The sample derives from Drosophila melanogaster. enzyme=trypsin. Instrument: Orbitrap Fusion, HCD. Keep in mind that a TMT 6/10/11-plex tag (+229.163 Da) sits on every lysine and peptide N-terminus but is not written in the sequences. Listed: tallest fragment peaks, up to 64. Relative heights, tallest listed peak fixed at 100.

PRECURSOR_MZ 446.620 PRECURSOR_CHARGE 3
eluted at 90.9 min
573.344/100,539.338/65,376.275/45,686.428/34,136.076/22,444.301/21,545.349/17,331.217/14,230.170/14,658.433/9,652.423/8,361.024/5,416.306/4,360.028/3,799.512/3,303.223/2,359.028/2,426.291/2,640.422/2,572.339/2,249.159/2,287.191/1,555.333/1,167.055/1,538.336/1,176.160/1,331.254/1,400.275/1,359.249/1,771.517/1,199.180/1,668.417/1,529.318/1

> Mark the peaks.
376.275: y1, 539.338: y2, 652.423: y3, 331.217: b1, 444.301: b2, 573.344: b3, 686.428: b4, 799.512: b5, 359.249: y1-NH3, 426.291: b2-H2O, 555.333: b3-H2O, 668.417: b4-H2O, 303.223: a1, 416.306: a2, 545.349: a3, 658.433: a4, 771.517: a5, 136.076: imm Y, 230.170: intact tag

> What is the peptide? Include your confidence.
TLELLYK
Probability correct: 99%